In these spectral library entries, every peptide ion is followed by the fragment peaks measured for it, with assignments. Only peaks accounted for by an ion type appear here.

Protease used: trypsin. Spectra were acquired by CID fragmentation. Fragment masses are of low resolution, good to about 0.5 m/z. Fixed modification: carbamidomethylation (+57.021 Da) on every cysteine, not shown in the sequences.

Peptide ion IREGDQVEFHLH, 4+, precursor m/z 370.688
110.2	5	imm. H
138.1	4	y1-H2O+
156.0	11	y1+
203.6	9	y3++
286.3	39	b5++
391.4	85	y6++
406.3	7	y3+
455.4	30	y7++ or b8-H2O++
456.4	100	y11+++ or b4+
464.7	10	b8++
512.8	11	y8++
553.2	29	y4+
571.3	13	b5+
682.4	10	y5+
699.3	5	b6+
Chance of being right: 99%

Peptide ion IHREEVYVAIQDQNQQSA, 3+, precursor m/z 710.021
464.5	13	b7++
514.0	58	b8++
536.3	5	b4+
547.3	4	y5+
549.5	100	b9++
727.6	8	b12++
764.5	4	b6+
790.4	8	y7+
791.7	18	b13++
848.7	10	b14++
912.7	19	b15++
918.4	19	y8+
919.5	7	y8+ 13C
927.5	8	b7+
928.5	4	b7+ 13C
976.8	47	b16++
1026.7	7	b8+
1031.5	5	y9+
1097.6	12	b9+
1098.6	5	b9+ 13C
1102.5	7	y10+
1103.6	3	y10+ 13C
Chance of being right: 99%